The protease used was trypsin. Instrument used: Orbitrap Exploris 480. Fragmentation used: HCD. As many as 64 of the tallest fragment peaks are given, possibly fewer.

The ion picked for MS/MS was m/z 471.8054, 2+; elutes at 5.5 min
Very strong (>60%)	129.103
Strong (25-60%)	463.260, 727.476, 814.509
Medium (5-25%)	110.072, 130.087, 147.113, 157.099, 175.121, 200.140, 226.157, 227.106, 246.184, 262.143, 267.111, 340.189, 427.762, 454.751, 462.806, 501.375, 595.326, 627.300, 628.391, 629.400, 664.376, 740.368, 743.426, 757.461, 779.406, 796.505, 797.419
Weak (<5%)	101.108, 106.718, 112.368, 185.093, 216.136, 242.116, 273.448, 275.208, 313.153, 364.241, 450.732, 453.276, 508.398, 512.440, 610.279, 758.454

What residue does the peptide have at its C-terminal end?
Lysine, K.

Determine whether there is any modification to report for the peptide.
No reportable modification.

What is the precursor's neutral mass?
It is 941.596 Da, since (m/z − 1.00728) × 2 gives that value.

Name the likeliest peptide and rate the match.
1. KSPELLKK [0.98]

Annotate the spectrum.
101.108  a1
129.103  y1-H2O
130.087  y1-NH3
147.113  y1
216.136  b2
275.208  y2
340.189  int. PEL
364.241  y6++
453.276  int. PELL
462.806  precursor-H2O++
501.375  y4
727.476  y6
796.505  b7
814.509  y7